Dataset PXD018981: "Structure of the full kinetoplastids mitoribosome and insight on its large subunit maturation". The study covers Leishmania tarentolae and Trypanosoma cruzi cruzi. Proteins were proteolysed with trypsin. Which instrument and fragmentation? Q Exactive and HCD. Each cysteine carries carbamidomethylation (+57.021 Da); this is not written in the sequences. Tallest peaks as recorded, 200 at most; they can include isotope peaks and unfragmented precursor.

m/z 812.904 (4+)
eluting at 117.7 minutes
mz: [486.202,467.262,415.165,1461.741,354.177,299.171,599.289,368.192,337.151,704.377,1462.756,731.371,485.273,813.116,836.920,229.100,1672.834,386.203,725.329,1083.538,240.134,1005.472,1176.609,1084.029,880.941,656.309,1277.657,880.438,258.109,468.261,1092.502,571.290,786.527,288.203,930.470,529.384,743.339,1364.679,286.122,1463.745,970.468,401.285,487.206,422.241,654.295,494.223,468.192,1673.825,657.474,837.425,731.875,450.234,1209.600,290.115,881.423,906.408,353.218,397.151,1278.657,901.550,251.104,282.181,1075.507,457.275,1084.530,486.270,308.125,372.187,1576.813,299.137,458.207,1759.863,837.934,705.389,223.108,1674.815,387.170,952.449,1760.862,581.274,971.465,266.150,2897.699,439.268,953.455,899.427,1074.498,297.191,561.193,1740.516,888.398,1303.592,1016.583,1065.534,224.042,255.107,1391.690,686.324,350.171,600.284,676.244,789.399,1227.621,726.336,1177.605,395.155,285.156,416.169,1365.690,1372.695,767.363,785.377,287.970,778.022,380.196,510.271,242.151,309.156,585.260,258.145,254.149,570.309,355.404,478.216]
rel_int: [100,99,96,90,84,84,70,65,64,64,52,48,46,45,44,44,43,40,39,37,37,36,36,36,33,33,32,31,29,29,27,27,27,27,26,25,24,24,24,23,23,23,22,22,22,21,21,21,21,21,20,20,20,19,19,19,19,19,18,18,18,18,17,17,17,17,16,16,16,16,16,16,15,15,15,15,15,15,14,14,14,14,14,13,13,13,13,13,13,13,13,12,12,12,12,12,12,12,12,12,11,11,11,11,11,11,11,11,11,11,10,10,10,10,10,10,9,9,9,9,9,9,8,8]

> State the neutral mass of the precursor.
The calculation (m/z − 1.00728) × 4 returns 3247.587 Da.

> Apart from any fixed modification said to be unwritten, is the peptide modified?
No modifications to list.

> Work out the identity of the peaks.
240.134 is internal IGS-H2O, 242.151 is internal AIG, 258.109 is internal GEA, 258.145 is internal IGS, 286.122 is internal PMG, 288.203 is y2, 290.115 is internal GSY-H2O, 299.137 is internal SPN, 299.171 is b3, 308.125 is internal GSY, 309.156 is internal PNP, 350.171 is internal SYV, 368.192 is b4-H2O, 386.203 is b4, 401.285 is y3, 415.165 is internal PMGE, 416.169 is internal PMGE M+1, 457.275 is a5, 467.262 is b5-H2O, 468.261 is b5-H2O M+1, 485.273 is b5, 486.202 is internal PMGEA, 487.206 is internal PMGEA M+1, 529.384 is y4, 599.289 is internal PMGEAI, 657.474 is y5, 731.371 is y12^2, 731.875 is y12^2 M+1, 786.527 is y6, 836.920 is y14^2, 837.425 is y14^2 M+1, 837.934 is y14^2 M+2, 880.438 is y15^2, 880.941 is y15^2 M+1, 881.423 is b9-H2O, 899.427 is b9, 901.550 is y7, 952.449 is b10-H2O, 953.455 is b10-H2O M+1, 970.468 is b10, 971.465 is b10 M+1, 1016.583 is y8, 1065.534 is b11-H2O, 1083.538 is b11, 1176.609 is y9, 1177.605 is y9 M+1, 1209.600 is b13-H2O, 1227.621 is b13, 1277.657 is y10, 1278.657 is y10 M+1, 1364.679 is y11, 1365.690 is y11 M+1, 1461.741 is y12, 1462.756 is y12 M+1, 1672.834 is y14, 1673.825 is y14 M+1, 1674.815 is y14 M+2, 1759.863 is y15, 1760.862 is y15 M+1

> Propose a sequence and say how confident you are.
{"GQISVPMGEAIGSYVSPNPSTCDDEKKLIR": "99%"}

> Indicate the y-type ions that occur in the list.
y2, y3, y4, y5, y6, y7, y8, y9, y10, y11, y12, y14 and y15.